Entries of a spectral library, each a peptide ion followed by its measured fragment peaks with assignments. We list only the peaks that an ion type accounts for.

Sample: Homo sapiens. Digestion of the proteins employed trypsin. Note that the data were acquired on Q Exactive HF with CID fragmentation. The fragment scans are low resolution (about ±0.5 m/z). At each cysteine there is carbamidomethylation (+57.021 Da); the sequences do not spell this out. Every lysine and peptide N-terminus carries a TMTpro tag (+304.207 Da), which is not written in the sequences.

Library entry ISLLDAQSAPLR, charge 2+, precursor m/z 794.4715
* 368.29 / 669 (y3-NH3)
* 390.29 / 944 (a1)
* 418.34 / 2734 (b1)
* 456.33 / 433 (y4)
* 505.33 / 899 (b2)
* 543.35 / 419 (y5)
* 600.27 / 650 (b3-H2O)
* 618.34 / 1218 (b3)
* 671.43 / 533 (y6)
* 703.41 / 666 (a4)
* 731.49 / 1210 (b4)
* 732.49 / 466 (b4+i)
* 742.43 / 9999 (y7)
* 743.41 / 1974 (y7+i)
* 785.58 / 2042 (prec-H2O(2+))
* 846.48 / 7431 (b5)
* 847.48 / 1048 (b5+i)
* 857.46 / 1276 (y8)
* 917.52 / 483 (b6)
* 970.48 / 1324 (y9)
* 971.45 / 429 (y9+i)
* 1045.65 / 541 (b7)
* 1083.65 / 1018 (y10)
* 1170.64 / 5327 (y11)
* 1171.63 / 1283 (y11+i)
* 1185.67 / 926 (b9-H2O)
* 1203.68 / 687 (b9)
Match probability: 99%